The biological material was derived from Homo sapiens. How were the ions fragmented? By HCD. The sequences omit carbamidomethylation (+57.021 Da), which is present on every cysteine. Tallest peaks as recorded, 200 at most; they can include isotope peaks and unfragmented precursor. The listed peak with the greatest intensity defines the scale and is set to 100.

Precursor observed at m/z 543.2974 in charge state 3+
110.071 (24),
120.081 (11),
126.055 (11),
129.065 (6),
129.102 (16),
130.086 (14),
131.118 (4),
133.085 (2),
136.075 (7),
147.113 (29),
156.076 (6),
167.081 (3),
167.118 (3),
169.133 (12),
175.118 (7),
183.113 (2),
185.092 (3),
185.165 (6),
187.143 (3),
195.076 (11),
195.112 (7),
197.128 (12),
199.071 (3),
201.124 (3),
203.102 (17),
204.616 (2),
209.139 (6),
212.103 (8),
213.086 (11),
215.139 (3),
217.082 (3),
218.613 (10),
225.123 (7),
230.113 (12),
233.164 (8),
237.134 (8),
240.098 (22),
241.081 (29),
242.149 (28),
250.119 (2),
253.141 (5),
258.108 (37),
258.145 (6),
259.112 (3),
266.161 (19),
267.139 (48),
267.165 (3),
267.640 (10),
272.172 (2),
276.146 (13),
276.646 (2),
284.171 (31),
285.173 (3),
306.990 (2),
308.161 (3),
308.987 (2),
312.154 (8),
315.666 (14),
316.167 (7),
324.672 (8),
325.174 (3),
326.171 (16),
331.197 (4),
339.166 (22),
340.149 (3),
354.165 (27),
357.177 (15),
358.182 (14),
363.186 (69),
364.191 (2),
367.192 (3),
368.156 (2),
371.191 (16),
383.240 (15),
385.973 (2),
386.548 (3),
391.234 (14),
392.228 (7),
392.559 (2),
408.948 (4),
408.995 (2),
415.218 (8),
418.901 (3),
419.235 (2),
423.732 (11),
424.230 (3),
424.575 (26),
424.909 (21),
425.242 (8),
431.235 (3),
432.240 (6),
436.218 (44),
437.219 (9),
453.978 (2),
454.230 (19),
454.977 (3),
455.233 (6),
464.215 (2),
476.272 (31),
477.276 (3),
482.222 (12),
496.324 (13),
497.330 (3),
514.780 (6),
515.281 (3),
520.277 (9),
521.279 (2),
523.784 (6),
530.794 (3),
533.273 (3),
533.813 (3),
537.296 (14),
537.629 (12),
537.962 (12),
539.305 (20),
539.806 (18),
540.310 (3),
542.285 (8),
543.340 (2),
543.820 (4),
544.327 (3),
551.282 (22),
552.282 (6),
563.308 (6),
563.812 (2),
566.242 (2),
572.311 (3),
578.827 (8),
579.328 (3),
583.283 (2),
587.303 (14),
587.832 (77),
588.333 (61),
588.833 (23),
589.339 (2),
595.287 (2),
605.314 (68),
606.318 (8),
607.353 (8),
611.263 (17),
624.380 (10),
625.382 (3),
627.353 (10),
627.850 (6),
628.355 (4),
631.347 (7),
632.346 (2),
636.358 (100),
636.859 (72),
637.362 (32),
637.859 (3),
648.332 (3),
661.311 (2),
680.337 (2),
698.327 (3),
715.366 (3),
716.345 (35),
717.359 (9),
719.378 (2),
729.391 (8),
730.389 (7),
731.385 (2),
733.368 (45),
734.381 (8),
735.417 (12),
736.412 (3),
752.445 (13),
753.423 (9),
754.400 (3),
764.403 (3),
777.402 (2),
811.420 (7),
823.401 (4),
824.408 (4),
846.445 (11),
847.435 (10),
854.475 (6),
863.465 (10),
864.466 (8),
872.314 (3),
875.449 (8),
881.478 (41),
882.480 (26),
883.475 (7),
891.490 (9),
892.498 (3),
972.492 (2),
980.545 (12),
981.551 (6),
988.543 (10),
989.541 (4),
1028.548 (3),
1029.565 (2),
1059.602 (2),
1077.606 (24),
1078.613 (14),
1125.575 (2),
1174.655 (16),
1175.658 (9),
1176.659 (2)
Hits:
- QEVPPPVEQQLVHK | 0.99
Precursor mass error: -1.6 ppm | Bond coverage: 12 of 13 | Organism: Homo sapiens | Order not fixed by the main ion series: Q1-E2
Fragment matches: 636.358 y11 2+, 587.832 y10 2+, 636.859 y11 2+ iso1, 588.333 y10 2+ iso1, 436.218 b4-H2O, 881.478 y7, 258.108 b2, 637.362 y11 2+ iso2, 284.171 y2, 241.081 b2-NH3, 147.113 y1, 242.149 int(QL), 424.575 y11 3+, 882.480 y7 iso1, 110.071 Imm-H, 1077.606 y9, 588.833 y10 2+ iso2, 240.098 b2-H2O, 339.166 b3-H2O, 551.282 b5, 424.909 y11 3+ iso1, 539.305 y9 2+, 454.230 b4, 266.161 y2-H2O, 539.806 y9 2+ iso1, 326.171 int(EVP), 129.102 y1-H2O, 1174.655 y10, 357.177 b3, 383.240 y3, 130.086 y1-NH3, 391.234 int(VPPP), 1078.613 y9 iso1, 537.296 precursor-H2O 3+, 752.445 y6, 496.324 y4, 537.629 precursor-H2O 3+ iso1, 230.113 a2, 197.128 int(VP), 169.133 int(VP-CO), 735.417 y6-NH3, 980.545 y8, 537.962 precursor-H2O 3+ iso2, 624.380 y5, 627.353 y11-H2O 2+, 863.465 y7-H2O, 1175.658 y10 iso1, 437.219 b4-H2O iso1, 520.277 int(PPPVE), 864.466 y7-H2O iso1, 607.353 y5-NH3, 237.134 int(VH), 425.242 y11 3+ iso2, 729.391 b7-H2O, 578.827 y10-H2O 2+, 730.389 b7-H2O iso1, 195.112 int(PP), 883.475 y7 iso2, 981.551 y8 iso1, 552.282 b5 iso1, 455.233 b4 iso1, 432.240 y7-H2O 2+, 209.139 int(VH-CO), 627.850 y11-H2O 2+ iso1, 628.355 y11-H2O 2+ iso2, 530.794 y9-NH3 2+, 533.273 b5-H2O, 285.173 y2 iso1, 267.165 y2-H2O iso1, 625.382 y5 iso1, 167.118 int(PP-CO), 340.149 b3-NH3, 637.859 y11 2+ iso3, 579.328 y10-H2O 2+ iso1, 648.332 b6, 497.330 y4 iso1, 540.310 y9 2+ iso2, 308.161 int(EVP-H2O), 259.112 b2 iso1, 521.279 int(PPPVE) iso1, 1176.659 y10 iso2, 1059.602 y9-H2O, 589.339 y10 2+ iso3